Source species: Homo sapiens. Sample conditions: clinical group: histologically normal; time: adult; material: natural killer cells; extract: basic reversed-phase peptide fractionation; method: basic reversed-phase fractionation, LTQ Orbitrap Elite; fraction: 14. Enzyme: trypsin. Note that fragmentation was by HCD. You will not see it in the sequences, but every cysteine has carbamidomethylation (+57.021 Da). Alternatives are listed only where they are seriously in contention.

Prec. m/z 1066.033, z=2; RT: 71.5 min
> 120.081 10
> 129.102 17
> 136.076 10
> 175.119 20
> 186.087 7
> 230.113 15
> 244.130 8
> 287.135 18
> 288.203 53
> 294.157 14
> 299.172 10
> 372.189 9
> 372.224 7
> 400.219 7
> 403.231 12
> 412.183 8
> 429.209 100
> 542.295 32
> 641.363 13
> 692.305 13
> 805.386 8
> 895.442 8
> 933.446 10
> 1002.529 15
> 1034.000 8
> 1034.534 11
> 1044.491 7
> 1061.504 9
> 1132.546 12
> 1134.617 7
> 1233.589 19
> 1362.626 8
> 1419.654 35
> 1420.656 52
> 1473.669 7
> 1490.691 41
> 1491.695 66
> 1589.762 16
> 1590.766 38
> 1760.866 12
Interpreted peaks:
- y1+, 175.119
- y2+, 288.203
- y3+, 403.231
- y5+, 692.305
- y6+, 805.386
- y7+, 933.446
- y8+, 1061.504
- y9+, 1132.546
- y10+, 1233.589
- y11+, 1362.626
- y12+, 1419.654
- y13+, 1490.691
- y14+, 1589.762
- b2+, 244.130
- b3+, 372.189
- b4+, 429.209
- b5+, 542.295
- b6+, 641.363
- y13-NH3+, 1473.669
- b4-NH3+, 412.183
- int(QG), 186.087
- int(TQ), 230.113
- int(TQG), 287.135
- int(QGL), 299.172
- int(TQGL), 400.219
- y12+ iso1, 1420.656
- y13+ iso1, 1491.695
Suggested sequence: [Carbamyl]-VTQGLVAGETAQQICEDLR, firm
Modifications: carbamylation on the N-terminus
Share of listed intensity explained: 79%
Protein: Granulysin (GNLY, P22749)
Measured neutral mass: 2130.051 Da
Order taken from the database: V1-T2, C15-E16